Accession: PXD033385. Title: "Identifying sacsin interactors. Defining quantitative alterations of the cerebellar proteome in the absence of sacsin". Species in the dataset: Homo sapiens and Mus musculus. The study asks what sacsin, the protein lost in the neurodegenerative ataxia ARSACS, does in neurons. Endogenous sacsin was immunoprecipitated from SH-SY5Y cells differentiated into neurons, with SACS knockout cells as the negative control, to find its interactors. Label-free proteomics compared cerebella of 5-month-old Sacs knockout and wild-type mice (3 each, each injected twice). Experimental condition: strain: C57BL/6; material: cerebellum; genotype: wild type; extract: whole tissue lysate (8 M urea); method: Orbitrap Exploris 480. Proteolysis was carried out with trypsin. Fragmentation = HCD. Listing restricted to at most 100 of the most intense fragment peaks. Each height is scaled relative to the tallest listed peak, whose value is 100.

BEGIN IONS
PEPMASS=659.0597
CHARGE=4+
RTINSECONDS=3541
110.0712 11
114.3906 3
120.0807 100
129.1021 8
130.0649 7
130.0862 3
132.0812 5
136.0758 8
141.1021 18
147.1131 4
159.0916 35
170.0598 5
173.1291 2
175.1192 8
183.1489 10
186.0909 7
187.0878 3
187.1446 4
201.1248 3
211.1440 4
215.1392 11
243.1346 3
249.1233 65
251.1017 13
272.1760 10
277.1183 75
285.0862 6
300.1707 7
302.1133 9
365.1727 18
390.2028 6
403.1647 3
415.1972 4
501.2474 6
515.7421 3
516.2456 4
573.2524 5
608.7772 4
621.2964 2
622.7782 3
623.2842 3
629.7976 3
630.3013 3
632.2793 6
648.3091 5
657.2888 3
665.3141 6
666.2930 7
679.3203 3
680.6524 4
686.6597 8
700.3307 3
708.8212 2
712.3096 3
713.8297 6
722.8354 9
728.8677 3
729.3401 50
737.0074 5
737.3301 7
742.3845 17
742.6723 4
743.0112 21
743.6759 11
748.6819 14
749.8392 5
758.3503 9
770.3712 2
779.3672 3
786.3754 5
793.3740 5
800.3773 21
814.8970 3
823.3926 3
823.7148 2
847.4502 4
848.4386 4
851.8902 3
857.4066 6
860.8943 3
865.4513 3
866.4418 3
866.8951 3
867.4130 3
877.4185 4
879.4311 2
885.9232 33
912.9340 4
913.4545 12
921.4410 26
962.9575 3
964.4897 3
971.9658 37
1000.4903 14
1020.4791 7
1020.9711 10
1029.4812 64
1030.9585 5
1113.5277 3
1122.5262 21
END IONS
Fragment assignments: y1+ = 175.12 | y3+ = 501.25 | y4+ = 632.28 | y5+ = 729.34 | y5++ = 365.17 | y6+ = 800.38 | y7+ = 913.45 | y8+ = 1000.49 | y11++ = 728.87 | y12++ = 793.37 | y13++ = 857.41 | y14++ = 885.92 | y15++ = 921.44 | y16++ = 971.97 | y16+++ = 648.31 | y17++ = 1029.48 | y17+++ = 686.66 | y18++ = 1122.53 | y18+++ = 748.68 | y19+++ = 786.38 | b2+ = 277.12 | b3+ = 390.20 | b14++ = 860.89 | y5-NH3+ = 712.31 | y14-NH3++ = 877.42 | y15-NH3++ = 912.93 | y16-H2O++ = 962.96 | y17-H2O++ = 1020.48 | y17-NH3++ = 1020.97 | y18-H2O++ = 1113.53 | b14-H2O++ = 851.89 | a2+ = 249.12 | int(SL-CO) = 173.13 | int(SL) = 201.12 | int(EI-CO) = 215.14 | int(EI) = 243.13 | int(IW-CO) = 272.18 | int(IW) = 300.17 | int(WD) = 302.11 | int(WDT) = 403.16 | int(IWD) = 415.20 | int(IWDT) = 516.25 | immonium H = 110.07 | immonium F = 120.08 | immonium Y = 136.08 | immonium W = 159.09
Candidates:
  FEIWDTAGQERYHSLAPMYYR 99%
Formula: C121H169N31O34S
Precursor mass error: -2.7 ppm
Explained intensity: 72%
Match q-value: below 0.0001